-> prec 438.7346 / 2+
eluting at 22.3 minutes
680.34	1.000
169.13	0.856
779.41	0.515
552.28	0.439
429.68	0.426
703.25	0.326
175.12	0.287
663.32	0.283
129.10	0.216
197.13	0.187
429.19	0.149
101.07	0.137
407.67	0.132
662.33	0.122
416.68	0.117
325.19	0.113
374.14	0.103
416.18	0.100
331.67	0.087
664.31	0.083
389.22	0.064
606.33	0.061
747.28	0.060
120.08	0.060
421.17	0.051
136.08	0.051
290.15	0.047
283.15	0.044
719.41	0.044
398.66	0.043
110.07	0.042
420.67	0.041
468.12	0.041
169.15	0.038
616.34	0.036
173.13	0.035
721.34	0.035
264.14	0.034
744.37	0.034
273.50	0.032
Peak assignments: y1 = 175.12, y2 = 290.15, y3 = 389.22, y4 = 552.28, y5 = 680.34, y6 = 779.41, b2 = 197.13, b3 = 325.19, y5-H2O = 662.33, y5-NH3 = 663.32, y5-H2O²⁺ = 331.67, a2 = 169.13, imm(Q) = 101.07, imm(Y) = 136.08
Top candidate: PVQYVDR
How sure: 0.99
Not ruled out: n/a
Monoisotopic mass: 875.4501 Da
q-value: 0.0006
Protein match: 23S rRNA (Guanosine2251-2'-O)-methyltransferase (SAMN02745219_01612, A0A1M6G3F3)
Protein positions: 54-60
Measured neutral mass: 875.455 Da
Stretches of unproven order: none

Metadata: In terms of species, the sample is from Desulfofundulus sp. TPOSR. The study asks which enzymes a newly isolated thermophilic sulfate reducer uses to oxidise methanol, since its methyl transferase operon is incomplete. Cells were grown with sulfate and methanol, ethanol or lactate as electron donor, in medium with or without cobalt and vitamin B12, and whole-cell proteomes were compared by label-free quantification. Recorded for this sample: strain: TPOSR (DSM 110707); genome: GCF_011393055.1; material: cells; treatment: lactate (20 mM) as electron donor; time: mid-exponential phase. Cleaved with trypsin. Instrument and fragmentation method: Orbitrap Exploris 480, HCD.